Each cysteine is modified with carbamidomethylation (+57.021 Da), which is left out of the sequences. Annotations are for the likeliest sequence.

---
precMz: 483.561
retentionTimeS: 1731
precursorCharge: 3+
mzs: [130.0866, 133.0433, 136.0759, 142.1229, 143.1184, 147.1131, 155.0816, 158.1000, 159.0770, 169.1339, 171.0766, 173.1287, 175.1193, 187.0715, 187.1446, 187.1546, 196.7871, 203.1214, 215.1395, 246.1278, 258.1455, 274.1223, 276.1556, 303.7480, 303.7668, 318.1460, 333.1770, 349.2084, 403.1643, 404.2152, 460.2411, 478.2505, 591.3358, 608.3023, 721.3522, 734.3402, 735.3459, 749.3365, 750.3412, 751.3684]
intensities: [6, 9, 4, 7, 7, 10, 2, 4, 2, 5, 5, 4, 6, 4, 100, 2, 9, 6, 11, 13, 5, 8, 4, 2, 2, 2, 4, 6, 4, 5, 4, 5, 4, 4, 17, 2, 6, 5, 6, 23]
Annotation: {"147.1131": "y1 +K", "276.1556": "y2 +E", "333.1770": "y3 +G", "404.2152": "y4 +A", "608.3023": "y6 +GF", "721.3522": "y7 +P(+15.99)", "130.0866": "y1-NH3", "258.1455": "y2-H2O"}
Sequences that fit:
1. AGETGASGPP(+15.99)GFAGEK - 40%

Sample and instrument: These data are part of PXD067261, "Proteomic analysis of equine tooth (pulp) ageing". The sample was prepared from Equus caballus. Experimental condition: material: dental pulp of cheek tooth; extract: guanidine hydrochloride extract. Digested with trypsin. Instrument = Q Exactive HF.